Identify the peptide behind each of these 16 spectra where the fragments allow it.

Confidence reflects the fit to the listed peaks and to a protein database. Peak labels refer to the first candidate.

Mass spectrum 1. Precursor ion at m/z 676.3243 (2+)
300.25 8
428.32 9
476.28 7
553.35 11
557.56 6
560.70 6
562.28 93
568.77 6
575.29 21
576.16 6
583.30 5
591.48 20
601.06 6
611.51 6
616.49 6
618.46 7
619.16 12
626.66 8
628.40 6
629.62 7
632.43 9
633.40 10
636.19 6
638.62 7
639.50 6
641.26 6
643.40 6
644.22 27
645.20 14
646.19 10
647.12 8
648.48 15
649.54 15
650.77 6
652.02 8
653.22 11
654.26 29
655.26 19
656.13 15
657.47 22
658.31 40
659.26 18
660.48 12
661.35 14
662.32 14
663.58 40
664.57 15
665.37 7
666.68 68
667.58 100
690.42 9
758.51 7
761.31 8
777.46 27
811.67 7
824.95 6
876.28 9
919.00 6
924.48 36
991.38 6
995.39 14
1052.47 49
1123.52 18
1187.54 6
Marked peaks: 476.28 -> y4, 591.48 -> y5, 690.42 -> y6, 777.46 -> y7, 924.48 -> y8, 995.39 -> y9, 1052.47 -> y10, 1123.52 -> y11, 562.28 -> y11^2, 300.25 -> b3, 428.32 -> b5, 575.29 -> b6, 662.32 -> b7, 761.31 -> b8, 876.28 -> b9, 991.38 -> b10, 644.22 -> b7-H2O, 1187.54 -> b12-H2O, 667.58 -> precursor-H2O^2, 576.16 -> b6 13C, 645.20 -> b7-H2O 13C
Peptide call: DLAGAM(ox)SVDDTLK
Confidence: 0.99

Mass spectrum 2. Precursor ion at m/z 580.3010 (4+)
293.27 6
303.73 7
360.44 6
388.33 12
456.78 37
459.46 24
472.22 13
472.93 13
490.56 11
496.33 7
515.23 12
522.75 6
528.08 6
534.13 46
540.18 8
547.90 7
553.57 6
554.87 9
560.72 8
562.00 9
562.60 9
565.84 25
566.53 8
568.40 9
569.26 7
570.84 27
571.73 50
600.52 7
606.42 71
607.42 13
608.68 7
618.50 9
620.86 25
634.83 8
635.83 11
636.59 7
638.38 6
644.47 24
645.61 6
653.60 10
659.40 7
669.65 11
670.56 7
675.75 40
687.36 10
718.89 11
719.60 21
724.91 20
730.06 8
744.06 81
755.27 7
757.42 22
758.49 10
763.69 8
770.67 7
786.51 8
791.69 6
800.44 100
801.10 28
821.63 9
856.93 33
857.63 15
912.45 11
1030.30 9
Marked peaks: 388.33 -> y3, 459.46 -> y4, 606.42 -> y5, 303.73 -> y5^2, 719.60 -> y6, 360.44 -> y6^2, 560.72 -> y10^2, 755.27 -> b7, 600.52 -> b11^2, 635.83 -> b12^2, 744.06 -> b14^2, 800.44 -> b15^2, 534.13 -> b15^3, 856.93 -> b16^2, 571.73 -> b16^3, 620.86 -> b17^3, 1030.30 -> b19^2, 687.36 -> b19^3, 607.42 -> y5 13C
Peptide call: TTTDKHANMQAASELLFAQLK
Confidence: 0.99

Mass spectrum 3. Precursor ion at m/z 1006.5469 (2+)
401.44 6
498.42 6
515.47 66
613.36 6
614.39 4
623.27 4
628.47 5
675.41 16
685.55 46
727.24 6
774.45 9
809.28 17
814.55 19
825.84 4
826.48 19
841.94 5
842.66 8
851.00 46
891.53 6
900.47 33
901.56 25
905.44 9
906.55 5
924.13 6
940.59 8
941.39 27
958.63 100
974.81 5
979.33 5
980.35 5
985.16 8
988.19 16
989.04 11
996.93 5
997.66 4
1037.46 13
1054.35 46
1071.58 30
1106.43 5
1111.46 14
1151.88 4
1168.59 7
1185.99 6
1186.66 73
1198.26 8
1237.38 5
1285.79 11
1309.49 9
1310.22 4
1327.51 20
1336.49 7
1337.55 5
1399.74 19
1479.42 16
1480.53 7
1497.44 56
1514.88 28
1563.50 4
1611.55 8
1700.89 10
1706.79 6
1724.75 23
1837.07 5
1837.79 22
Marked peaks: 401.44 -> y3, 515.47 -> y4, 628.47 -> y5, 685.55 -> y6, 814.55 -> y7, 958.63 -> y9, 1071.58 -> y10, 1186.66 -> y11, 1285.79 -> y12, 1399.74 -> y13, 1514.88 -> y14, 1700.89 -> y15, 851.00 -> y15^2, 900.47 -> y16^2, 613.36 -> b5, 727.24 -> b6, 826.48 -> b7, 941.39 -> b8, 1054.35 -> b9, 1111.46 -> b10, 1327.51 -> b12, 1611.55 -> b15, 1724.75 -> b16, 1837.79 -> b17, 940.59 -> y9-H2O, 1168.59 -> y11-H2O, 841.94 -> y15-H2O^2, 891.53 -> y16-H2O^2, 809.28 -> b7-NH3, 1037.46 -> b9-NH3, 1309.49 -> b12-H2O, 1706.79 -> b16-H2O, 997.66 -> precursor-H2O^2
Peptide call: VIVWDNVDLGSEGINIIR
Confidence: 0.99

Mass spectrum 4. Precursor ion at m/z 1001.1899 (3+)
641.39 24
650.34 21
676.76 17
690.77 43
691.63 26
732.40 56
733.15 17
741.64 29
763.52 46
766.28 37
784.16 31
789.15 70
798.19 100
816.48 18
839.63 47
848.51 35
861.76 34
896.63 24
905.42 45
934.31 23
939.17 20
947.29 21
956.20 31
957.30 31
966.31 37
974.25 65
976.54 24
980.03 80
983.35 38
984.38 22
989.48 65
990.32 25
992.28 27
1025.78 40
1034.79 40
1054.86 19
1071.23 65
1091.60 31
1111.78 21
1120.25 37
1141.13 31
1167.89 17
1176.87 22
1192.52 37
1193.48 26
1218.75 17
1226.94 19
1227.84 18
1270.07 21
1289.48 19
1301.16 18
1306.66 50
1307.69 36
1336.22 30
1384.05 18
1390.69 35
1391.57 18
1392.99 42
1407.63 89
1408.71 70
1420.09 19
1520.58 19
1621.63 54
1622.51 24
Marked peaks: 650.34 -> y6, 763.52 -> y7, 976.54 -> y9, 1091.60 -> y10, 1192.52 -> y11, 1306.66 -> y12, 1407.63 -> y13, 1520.58 -> y14, 1621.63 -> y15, 966.31 -> y18^2, 1034.79 -> y19^2, 1141.13 -> y21^2, 934.31 -> b8, 1071.23 -> b9, 641.39 -> b11^2, 690.77 -> b12^2, 741.64 -> b13^2, 798.19 -> b14^2, 848.51 -> b15^2, 905.42 -> b16^2, 956.20 -> b17^2, 1120.25 -> b20^2, 1176.87 -> b21^2, 1226.94 -> b22^2, 1336.22 -> b24^2, 1392.99 -> b25^2, 1289.48 -> y12-NH3, 896.63 -> b16-H2O^2, 1384.05 -> b25-NH3^2 or b25-H2O^2, 1193.48 -> y11 13C, 1307.69 -> y12 13C, 1408.71 -> y13 13C, 1622.51 -> y15 13C
Peptide call: LGQM(ox)QM(ox)NVHPLVTITNTDNVLTFAIAK
Confidence: 0.99

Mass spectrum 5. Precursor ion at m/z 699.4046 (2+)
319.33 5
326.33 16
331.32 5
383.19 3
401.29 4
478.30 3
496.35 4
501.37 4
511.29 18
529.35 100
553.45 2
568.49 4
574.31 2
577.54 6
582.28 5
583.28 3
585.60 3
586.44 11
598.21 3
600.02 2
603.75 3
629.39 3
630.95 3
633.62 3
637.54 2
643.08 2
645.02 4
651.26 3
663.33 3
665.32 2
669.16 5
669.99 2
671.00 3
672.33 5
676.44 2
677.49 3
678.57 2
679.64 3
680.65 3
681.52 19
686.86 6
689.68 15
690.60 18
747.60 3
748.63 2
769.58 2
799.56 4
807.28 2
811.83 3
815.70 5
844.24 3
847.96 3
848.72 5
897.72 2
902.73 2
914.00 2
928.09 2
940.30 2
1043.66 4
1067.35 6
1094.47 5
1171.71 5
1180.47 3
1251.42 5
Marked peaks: 331.32 -> y3, 501.37 -> y5, 629.39 -> y6, 1043.66 -> y10, 1171.71 -> y11, 586.44 -> y11^2, 769.58 -> b7, 681.52 -> b6-NH3, 690.60 -> precursor-H2O^2
Peptide call: IIQDLDAQGLLAK
Confidence: 0.99

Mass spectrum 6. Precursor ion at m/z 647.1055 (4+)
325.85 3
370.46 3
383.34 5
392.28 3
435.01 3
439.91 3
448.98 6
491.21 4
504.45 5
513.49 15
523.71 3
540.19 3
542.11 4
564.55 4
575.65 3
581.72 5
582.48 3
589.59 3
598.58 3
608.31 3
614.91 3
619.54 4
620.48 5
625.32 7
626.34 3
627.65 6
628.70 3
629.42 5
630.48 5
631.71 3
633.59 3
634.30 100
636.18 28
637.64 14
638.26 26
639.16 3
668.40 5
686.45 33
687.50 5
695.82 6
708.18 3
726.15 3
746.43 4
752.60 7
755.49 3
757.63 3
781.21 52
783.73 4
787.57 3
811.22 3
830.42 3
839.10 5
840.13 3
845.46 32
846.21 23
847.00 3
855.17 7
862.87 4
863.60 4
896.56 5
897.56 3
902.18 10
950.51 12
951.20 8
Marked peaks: 638.26 -> y10^2, 781.21 -> y13^2, 845.46 -> y14^2, 902.18 -> y15^2, 950.51 -> y16^2, 634.30 -> y16^3, 383.34 -> b3, 686.45 -> b6, 896.56 -> b8, 513.49 -> b9^2, 687.50 -> b6 13C, 897.56 -> b8 13C
Peptide call: LRIDSTPIEGLDIELVNQEFKR
Confidence: 0.90

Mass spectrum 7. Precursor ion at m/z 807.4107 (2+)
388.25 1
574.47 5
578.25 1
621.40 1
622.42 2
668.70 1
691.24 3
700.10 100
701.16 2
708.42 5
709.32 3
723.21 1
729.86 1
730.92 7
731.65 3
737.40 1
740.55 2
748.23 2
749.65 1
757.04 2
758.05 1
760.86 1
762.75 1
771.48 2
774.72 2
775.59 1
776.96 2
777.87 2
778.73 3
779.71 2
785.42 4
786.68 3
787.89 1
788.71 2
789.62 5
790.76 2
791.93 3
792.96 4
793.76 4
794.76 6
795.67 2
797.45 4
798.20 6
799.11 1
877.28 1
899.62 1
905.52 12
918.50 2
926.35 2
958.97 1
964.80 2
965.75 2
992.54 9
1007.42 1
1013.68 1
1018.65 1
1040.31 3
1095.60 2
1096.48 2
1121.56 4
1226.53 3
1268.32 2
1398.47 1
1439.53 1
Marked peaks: 574.47 -> y4, 905.52 -> y7, 992.54 -> y8, 1121.56 -> y9, 708.42 -> y11^2, 1040.31 -> b9, 1226.53 -> b10, 691.24 -> b6-H2O
Peptide call: VVFFESPAYWNVR
Confidence: 0.99

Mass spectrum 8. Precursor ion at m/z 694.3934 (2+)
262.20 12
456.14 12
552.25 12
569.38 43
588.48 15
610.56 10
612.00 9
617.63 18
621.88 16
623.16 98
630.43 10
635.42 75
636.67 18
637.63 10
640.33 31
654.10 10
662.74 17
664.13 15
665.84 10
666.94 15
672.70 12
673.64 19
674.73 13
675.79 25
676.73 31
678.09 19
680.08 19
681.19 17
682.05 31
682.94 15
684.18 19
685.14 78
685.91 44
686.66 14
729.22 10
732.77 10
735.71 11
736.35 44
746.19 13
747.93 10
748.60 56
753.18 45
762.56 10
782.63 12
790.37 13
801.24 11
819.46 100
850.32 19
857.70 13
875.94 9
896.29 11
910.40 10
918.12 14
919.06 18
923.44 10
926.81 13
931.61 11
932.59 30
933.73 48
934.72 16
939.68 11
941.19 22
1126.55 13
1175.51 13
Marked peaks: 262.20 -> y2, 635.42 -> y5, 748.60 -> y6, 819.46 -> y7, 932.59 -> y8, 1175.51 -> y10, 588.48 -> y10^2, 456.14 -> b4, 569.38 -> b5, 640.33 -> b6, 850.32 -> b8, 1126.55 -> b10, 552.25 -> b5-NH3, 685.14 -> precursor-H2O^2
Peptide call: VLNEIALPYIDK
Confidence: 0.99

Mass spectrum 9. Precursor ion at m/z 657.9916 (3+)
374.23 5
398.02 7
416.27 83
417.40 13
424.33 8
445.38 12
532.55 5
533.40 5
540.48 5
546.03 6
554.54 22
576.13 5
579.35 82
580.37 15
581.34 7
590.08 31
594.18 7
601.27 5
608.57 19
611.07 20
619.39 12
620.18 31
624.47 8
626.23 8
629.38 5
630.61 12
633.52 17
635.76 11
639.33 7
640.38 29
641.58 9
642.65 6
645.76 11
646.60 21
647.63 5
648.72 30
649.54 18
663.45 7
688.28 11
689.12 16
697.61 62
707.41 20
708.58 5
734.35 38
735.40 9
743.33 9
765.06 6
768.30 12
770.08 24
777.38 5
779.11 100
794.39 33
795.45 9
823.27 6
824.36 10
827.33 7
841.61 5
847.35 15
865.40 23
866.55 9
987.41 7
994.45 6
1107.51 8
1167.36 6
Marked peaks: 416.27 -> y4, 579.35 -> y5, 707.41 -> y6, 794.39 -> y7, 865.40 -> y8, 620.18 -> y11^2, 445.38 -> b4, 663.45 -> b6, 734.35 -> b7, 994.45 -> b9, 1107.51 -> b10, 554.54 -> b10^2, 590.08 -> b11^2, 633.52 -> b12^2, 697.61 -> b13^2, 779.11 -> b14^2, 777.38 -> y7-NH3, 611.07 -> y11-H2O^2, 646.60 -> y12-H2O^2, 624.47 -> b12-H2O^2, 770.08 -> b14-H2O^2, 417.40 -> y4 13C, 580.37 -> y5 13C, 708.58 -> y6 13C, 735.40 -> b7 13C, 795.45 -> y7 13C, 866.55 -> y8 13C
Peptide call: SNKDFAAPYIASQYPGSR
Confidence: 0.99

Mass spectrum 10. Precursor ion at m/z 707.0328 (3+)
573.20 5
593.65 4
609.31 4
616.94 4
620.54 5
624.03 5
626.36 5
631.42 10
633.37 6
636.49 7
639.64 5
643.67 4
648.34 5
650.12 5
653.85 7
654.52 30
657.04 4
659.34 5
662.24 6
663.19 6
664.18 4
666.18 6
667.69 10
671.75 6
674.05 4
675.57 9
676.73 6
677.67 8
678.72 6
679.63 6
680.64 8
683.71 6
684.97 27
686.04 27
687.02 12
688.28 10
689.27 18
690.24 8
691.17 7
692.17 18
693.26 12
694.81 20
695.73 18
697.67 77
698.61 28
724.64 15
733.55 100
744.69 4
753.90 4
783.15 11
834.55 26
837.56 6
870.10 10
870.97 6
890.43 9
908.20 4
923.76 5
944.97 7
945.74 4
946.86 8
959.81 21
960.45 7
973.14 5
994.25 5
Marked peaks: 684.97 -> y12^2, 733.55 -> y13^2, 783.15 -> y14^2, 890.43 -> y16^2, 654.52 -> b6
Peptide call: ILLSQVPGGM(ox)LTNM(ox)ESQLR
Confidence: 0.85

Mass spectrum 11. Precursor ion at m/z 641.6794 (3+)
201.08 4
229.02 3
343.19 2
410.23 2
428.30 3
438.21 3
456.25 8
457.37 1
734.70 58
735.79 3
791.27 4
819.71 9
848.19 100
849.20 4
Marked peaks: 734.70 -> y13^2, 791.27 -> y14^2, 819.71 -> y15^2, 848.19 -> y16^2, 229.02 -> b2, 343.19 -> b4, 456.25 -> b5, 438.21 -> b5-H2O, 201.08 -> a2, 428.30 -> a5, 457.37 -> b5 13C
Peptide call: DLGGIPDVVFVIDIGHEK
Confidence: 0.60

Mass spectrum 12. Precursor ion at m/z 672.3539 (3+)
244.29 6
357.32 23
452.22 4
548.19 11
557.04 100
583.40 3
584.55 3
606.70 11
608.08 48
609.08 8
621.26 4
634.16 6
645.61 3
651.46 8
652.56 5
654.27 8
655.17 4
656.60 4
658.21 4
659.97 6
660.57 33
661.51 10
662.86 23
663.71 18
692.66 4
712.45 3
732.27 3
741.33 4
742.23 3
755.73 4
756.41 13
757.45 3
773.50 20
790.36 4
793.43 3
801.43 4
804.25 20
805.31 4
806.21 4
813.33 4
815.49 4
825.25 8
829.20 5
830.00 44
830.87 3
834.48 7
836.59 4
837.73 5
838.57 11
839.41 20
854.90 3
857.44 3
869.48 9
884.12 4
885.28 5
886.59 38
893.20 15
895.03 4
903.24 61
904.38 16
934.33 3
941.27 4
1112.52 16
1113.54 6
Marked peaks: 357.32 -> y3, 583.40 -> y5, 813.33 -> y7, 1112.52 -> y10, 557.04 -> y10^2, 606.70 -> y11^2, 893.20 -> y16^2, 804.25 -> b7, 903.24 -> b8, 773.50 -> b14^2, 830.00 -> b15^2, 886.59 -> b16^2, 662.86 -> y12-H2O^2, 885.28 -> b8-H2O, 548.19 -> y10-NH3^2 or y10-H2O^2, 805.31 -> b7 13C, 904.38 -> b8 13C, 1113.54 -> y10 13C
Peptide call: VMVEDVMVPDSTEILLPK
Confidence: 0.90

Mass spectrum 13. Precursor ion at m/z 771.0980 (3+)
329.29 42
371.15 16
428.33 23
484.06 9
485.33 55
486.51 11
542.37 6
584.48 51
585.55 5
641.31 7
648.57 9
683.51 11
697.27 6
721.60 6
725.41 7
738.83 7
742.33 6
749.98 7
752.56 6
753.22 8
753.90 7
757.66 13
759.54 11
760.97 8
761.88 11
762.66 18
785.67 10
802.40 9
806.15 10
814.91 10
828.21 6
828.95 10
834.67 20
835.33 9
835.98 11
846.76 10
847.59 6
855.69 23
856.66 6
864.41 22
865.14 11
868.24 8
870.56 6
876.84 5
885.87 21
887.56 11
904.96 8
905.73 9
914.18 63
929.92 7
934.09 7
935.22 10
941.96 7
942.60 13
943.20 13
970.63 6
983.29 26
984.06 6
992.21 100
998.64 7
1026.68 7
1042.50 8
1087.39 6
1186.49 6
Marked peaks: 329.29 -> y3, 428.33 -> y4, 485.33 -> y5, 584.48 -> y6, 683.51 -> y7, 721.60 -> y14^2, 785.67 -> y15^2, 835.98 -> y16^2, 885.87 -> y17^2, 935.22 -> y18^2, 970.63 -> y19^2, 542.37 -> b6, 641.31 -> b7, 870.56 -> b9, 814.91 -> b16^2, 864.41 -> b17^2, 914.18 -> b18^2, 942.60 -> b19^2, 992.21 -> b20^2, 725.41 -> b8-NH3, 806.15 -> b16-H2O^2, 855.69 -> b17-H2O^2, 983.29 -> b20-H2O^2, 486.51 -> y5 13C, 585.55 -> y6 13C
Peptide call: IGSNAVVTKPVFANETVVGVPGR
Confidence: 0.99

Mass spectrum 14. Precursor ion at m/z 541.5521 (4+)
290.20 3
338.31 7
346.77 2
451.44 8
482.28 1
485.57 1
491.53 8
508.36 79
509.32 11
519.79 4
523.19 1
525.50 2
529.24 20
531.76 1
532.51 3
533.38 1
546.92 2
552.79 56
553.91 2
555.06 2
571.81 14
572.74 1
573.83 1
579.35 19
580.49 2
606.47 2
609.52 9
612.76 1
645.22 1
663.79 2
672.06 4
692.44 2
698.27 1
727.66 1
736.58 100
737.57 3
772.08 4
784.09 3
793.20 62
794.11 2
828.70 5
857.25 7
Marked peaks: 338.31 -> y2, 451.44 -> y3, 508.36 -> y4, 579.35 -> y5, 290.20 -> y5^2, 606.47 -> b12^2, 672.06 -> b13^2, 736.58 -> b14^2, 491.53 -> b14^3, 793.20 -> b15^2, 529.24 -> b15^3, 828.70 -> b16^2, 552.79 -> b16^3, 857.25 -> b17^2, 571.81 -> b17^3, 609.52 -> b18^3, 784.09 -> b15-H2O^2, 509.32 -> y4 13C, 580.49 -> y5 13C
Peptide call: TSSKPVGIVKDVMEIAGIYR
Confidence: 0.90

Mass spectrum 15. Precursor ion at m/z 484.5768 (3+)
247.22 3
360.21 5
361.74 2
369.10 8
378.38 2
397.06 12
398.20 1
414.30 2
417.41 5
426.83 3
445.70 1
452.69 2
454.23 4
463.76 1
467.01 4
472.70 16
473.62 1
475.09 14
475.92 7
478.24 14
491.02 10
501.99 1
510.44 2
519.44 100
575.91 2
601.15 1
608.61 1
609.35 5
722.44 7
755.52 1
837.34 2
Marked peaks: 417.41 -> y7^2, 491.02 -> y8^2, 519.44 -> y9^2, 575.91 -> y10^2, 472.70 -> b9^2, 397.06 -> b4-H2O, 454.23 -> b5-H2O, 398.20 -> b4-H2O 13C
Peptide call: EGDLGFHTSYVVK
Confidence: 0.90

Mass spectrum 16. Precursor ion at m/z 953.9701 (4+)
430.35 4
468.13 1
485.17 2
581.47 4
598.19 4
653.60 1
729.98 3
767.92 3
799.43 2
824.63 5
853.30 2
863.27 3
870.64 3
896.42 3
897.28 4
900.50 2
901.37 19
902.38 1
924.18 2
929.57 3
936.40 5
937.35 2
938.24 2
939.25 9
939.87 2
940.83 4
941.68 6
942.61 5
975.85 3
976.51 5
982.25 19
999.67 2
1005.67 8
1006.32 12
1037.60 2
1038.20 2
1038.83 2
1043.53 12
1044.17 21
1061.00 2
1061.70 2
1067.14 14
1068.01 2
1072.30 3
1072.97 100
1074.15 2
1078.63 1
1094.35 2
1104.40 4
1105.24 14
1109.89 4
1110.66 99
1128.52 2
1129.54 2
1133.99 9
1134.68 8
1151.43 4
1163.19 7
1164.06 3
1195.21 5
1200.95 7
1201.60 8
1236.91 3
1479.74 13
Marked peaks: 939.25 -> y8, 1043.53 -> y28^3, 1072.97 -> y29^3, 1110.66 -> y30^3, 1133.99 -> y31^3, 485.17 -> b5, 598.19 -> b6, 799.43 -> b8, 870.64 -> b9, 982.25 -> y26^3 or b10-NH3
Peptide call: VLNSAISNAENNDGLDIDELKVSSVYIDEGSTM(ox)KR
Confidence: 0.90

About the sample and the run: Organisms in this study: Bathymodiolus thermophilus and Bathymodiolus azoricus. Digestion: trypsin. Fragment m/z values are accurate only to about 0.5.